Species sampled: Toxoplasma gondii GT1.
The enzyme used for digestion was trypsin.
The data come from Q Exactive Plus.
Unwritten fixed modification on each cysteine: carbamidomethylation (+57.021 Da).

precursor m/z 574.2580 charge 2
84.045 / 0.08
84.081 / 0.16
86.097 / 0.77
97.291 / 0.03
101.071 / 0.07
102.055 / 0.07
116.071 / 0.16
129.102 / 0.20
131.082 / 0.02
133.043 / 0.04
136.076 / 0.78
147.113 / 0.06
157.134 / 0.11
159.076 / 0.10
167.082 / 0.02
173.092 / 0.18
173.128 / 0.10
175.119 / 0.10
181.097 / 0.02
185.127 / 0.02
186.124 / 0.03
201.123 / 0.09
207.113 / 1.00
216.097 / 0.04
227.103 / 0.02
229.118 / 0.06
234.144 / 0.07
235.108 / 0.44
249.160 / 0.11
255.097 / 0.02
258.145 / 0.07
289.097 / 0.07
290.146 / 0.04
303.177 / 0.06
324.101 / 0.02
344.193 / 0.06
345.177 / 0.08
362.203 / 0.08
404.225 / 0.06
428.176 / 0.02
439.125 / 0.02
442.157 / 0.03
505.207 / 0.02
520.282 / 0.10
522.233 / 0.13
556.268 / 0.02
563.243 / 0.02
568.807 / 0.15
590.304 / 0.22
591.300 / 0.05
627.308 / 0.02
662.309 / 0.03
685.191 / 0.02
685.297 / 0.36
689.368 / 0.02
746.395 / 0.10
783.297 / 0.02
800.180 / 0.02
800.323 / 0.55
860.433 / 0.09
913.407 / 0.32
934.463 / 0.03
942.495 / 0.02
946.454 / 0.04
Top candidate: AYIDYCQSK - 99%
Chemical formula: C50H74N12O17S
Calculated monoisotopic mass: 1146.5016 Da
Error: -0.1 ppm
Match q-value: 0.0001
From protein: fructose-bisphosphatase (TGGT1_205380, S7UUI3)
Position in protein: 256-264
Order not shown by the fragments: A1-Y2
Explained peaks:
147.113: y1
234.144: y2
362.203: y3
522.233: y4
685.297: y5
800.323: y6
913.407: y7
235.108: b2
129.102: y1-H2O
344.193: y3-H2O
345.177: y3-NH3
505.207: y4-NH3
783.297: y6-NH3
207.113: a2
216.097: int. QS
229.118: int. ID
289.097: int. CQ
324.101: int. YC
439.125: int. DYC
84.045: imm(Q-NH3)
84.081: imm(K-NH3)
86.097: imm(L/I)
101.071: imm(Q)
133.043: imm(C(cam))
136.076: imm(Y)
Likely also present: TVGNIVTGDDR/2 at m/z 573.79, with y1 175.119, b2 201.123, b3 258.145, y2 290.146, y5 563.243, y6 662.309, y9 946.454